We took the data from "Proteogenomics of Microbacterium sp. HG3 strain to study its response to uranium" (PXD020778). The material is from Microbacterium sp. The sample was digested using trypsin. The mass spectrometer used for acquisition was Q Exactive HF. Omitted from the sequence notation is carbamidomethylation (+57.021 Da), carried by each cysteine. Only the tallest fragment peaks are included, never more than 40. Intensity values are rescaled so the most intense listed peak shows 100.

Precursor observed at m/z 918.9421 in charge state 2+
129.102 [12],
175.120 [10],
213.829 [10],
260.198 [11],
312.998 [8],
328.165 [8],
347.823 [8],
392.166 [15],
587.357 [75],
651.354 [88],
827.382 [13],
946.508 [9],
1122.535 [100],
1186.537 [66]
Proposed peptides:
1. THM(ox)RGDLPFDPFM(ox)IK	weak
Measured neutral mass: 1835.870 Da
Fragment ions:
129.102 [12] <y1-H2O>,
175.120 [10] <unassigned>,
213.829 [10] <unassigned>,
260.198 [11] <y2>,
312.998 [8] <unassigned>,
328.165 [8] <unassigned>,
347.823 [8] <unassigned>,
392.166 [15] <internal-PFM(ox)>,
587.357 [75] <y5-CH4SO>,
651.354 [88] <y5>,
827.382 [13] <b7>,
946.508 [9] <y8-CH4SO>,
1122.535 [100] <b10-CH4SO>,
1186.537 [66] <b10>